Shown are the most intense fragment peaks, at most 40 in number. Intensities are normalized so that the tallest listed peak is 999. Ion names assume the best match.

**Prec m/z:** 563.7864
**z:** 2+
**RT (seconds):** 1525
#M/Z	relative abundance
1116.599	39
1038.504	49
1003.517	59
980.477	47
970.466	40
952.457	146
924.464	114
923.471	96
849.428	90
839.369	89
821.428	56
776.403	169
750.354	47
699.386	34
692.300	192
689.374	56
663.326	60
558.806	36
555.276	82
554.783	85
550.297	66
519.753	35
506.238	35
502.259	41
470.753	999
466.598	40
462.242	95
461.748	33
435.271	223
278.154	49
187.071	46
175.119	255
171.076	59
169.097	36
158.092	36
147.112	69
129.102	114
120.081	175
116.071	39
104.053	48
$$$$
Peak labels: Imm-F at 120.081, y1-NH3 at 158.092, y1 at 175.119, b2 at 187.071, y3 at 435.271, y7-H2O^2+ at 461.748, y7-NH3^2+ at 462.242, y7^2+ at 470.753, DFSR internal at 506.238, y8-NH3^2+ at 519.753, y4 at 550.297, parent-H2O^2+ at 554.783, parent-NH3^2+ at 555.276, y5-NH3 at 689.374, b6 at 692.300, y6-NH3 at 776.403, b7 at 839.369, y7-NH3 at 923.471, b8 at 952.457, y8-NH3 at 1038.504
Suggested sequence: ADFSRDFLR (0.99)
Formula: C50H75N15O15; Error: +1.4 ppm

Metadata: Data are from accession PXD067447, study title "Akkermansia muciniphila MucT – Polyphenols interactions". The sample was obtained from Akkermansia muciniphila ATCC BAA-835. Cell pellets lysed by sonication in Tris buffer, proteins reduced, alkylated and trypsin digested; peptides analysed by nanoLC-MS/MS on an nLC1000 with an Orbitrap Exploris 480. Protein digestion was performed with trypsin. The instrument was Orbitrap Exploris 480, and the fragmentation method was HCD.